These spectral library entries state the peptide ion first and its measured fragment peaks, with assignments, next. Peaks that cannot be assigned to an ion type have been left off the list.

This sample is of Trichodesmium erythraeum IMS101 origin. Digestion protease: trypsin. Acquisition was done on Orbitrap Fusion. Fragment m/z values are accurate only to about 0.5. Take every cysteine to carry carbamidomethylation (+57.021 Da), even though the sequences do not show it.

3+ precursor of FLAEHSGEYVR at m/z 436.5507
(136.11, 9) "imm. Y",
(137.62, 22) "y2++",
(175.02, 18) "y1",
(233.13, 42) "a2",
(274.10, 8) "y2",
(419.23, 10) "y3-H2O",
(424.14, 35) "y7++",
(524.19, 10) "y9++",
(623.26, 40) "y5",
(624.33, 22) "y5 13C",
(710.37, 100) "y6",
(711.33, 41) "y6 13C",
(830.33, 8) "y7-NH3",
(847.42, 20) "y7"
Confidence: 99%

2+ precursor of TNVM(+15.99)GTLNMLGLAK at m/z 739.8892
(199.08, 25) "b2-NH3",
(200.10, 28) "y2-H2O",
(216.06, 100) "b2",
(218.21, 28) "y2",
(315.13, 49) "b3",
(388.22, 34) "y4",
(501.32, 40) "y5",
(519.28, 19) "b5",
(602.22, 19) "b6-H2O",
(632.40, 22) "y6",
(746.27, 21) "y7",
(859.46, 40) "y8",
(860.41, 18) "y8 13C",
(1017.56, 44) "y10",
(1018.57, 25) "y10 13C",
(1164.50, 21) "y11"
Confidence: 99%

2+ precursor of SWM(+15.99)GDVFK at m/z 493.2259
(129.08, 52) "y1-H2O",
(147.11, 44) "y1",
(159.07, 46) "imm. W",
(246.11, 100) "a2",
(274.09, 53) "b2",
(276.17, 32) "y2-H2O",
(294.17, 44) "y2",
(393.21, 40) "y3",
(565.27, 76) "y5",
(712.29, 83) "y6",
(713.28, 41) "y6 13C"
Confidence: 99%

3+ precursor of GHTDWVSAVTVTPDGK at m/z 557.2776
(147.01, 16) "y1",
(159.05, 12) "imm. W",
(186.14, 20) "y2-H2O",
(195.08, 16) "b2",
(204.12, 31) "y2",
(383.11, 13) "a4 or b7-H2O++",
(398.16, 18) "y4-H2O",
(411.14, 21) "b4",
(416.21, 100) "y4",
(417.18, 20) "y4 13C",
(517.22, 78) "y5",
(518.23, 16) "y5 13C",
(569.21, 12) "a5",
(579.27, 24) "b5-H2O",
(597.20, 35) "b5",
(598.18, 17) "b5 13C",
(616.29, 40) "y6",
(696.29, 15) "b6",
(717.34, 67) "y7",
(718.35, 28) "y7 13C",
(765.30, 45) "b7-H2O",
(766.30, 13) "b7-H2O 13C",
(836.30, 21) "b8-H2O",
(854.37, 33) "b8",
(855.30, 17) "b8 13C"
Confidence: 99%

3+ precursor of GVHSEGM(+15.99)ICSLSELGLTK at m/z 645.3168
(129.02, 9) "a2 or y1-H2O",
(248.16, 22) "y2",
(357.63, 10) "b7++",
(361.26, 10) "y3",
(400.18, 11) "y4-H2O",
(418.24, 24) "y4",
(510.20, 10) "b5",
(531.34, 38) "y5",
(567.23, 27) "b6",
(660.36, 14) "y6",
(696.26, 15) "b7-H2O",
(714.24, 100) "b7",
(715.24, 29) "b7 13C",
(729.38, 9) "y7-H2O",
(747.43, 81) "y7",
(748.37, 36) "y7 13C",
(799.35, 16) "a8",
(827.28, 39) "b8",
(828.35, 17) "b8 13C",
(843.47, 13) "y8-NH3",
(860.41, 21) "y8",
(861.44, 12) "y8 13C",
(947.49, 39) "y9",
(948.50, 19) "y9 13C",
(1107.48, 15) "y10"
Confidence: 99%

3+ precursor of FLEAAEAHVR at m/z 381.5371
(137.61, 24) "y2++",
(175.23, 56) "y1",
(206.23, 18) "y3++",
(233.23, 70) "a2",
(241.71, 10) "y4++",
(243.19, 18) "b2-H2O",
(274.26, 41) "y2",
(297.21, 14) "y5-H2O++",
(341.69, 11) "y6++",
(394.26, 16) "y3-NH3",
(411.31, 53) "y3",
(412.29, 19) "y3 13C",
(465.28, 11) "y4-NH3",
(482.29, 100) "y4",
(483.30, 43) "y4 13C",
(593.30, 19) "y5-H2O",
(611.32, 69) "y5",
(682.33, 67) "y6",
(753.36, 54) "y7",
(882.36, 12) "y8"
Confidence: 99%